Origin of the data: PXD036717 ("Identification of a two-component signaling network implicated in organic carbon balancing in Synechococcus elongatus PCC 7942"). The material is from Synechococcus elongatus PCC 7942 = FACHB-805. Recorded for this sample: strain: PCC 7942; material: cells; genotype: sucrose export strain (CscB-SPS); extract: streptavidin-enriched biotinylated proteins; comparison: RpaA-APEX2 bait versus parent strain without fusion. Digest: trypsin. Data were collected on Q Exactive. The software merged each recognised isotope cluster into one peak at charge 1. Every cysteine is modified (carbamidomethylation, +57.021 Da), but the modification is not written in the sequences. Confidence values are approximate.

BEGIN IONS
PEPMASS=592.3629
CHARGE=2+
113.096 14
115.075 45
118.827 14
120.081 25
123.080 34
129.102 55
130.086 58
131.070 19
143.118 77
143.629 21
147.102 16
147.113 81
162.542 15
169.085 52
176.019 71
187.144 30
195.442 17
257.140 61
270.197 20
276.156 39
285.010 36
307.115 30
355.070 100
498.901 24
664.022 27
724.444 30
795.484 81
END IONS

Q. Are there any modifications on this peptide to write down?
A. No, none to report.

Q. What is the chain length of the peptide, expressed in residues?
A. Residue count: 11.

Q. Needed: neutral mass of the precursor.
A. Using (m/z − 1.00728) × 2, the mass is 1182.711 Da.

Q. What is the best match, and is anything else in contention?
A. RLQAAIAALEK (secure)

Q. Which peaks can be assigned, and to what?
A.
- 147.113: y1
- 276.156: y2
- 724.444: b7
- 795.484: b8
- 129.102: y1-H2O
- 130.086: y1-NH3

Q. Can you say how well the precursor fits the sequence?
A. Calculated m/z: 592.3615; error: +2.4 ppm.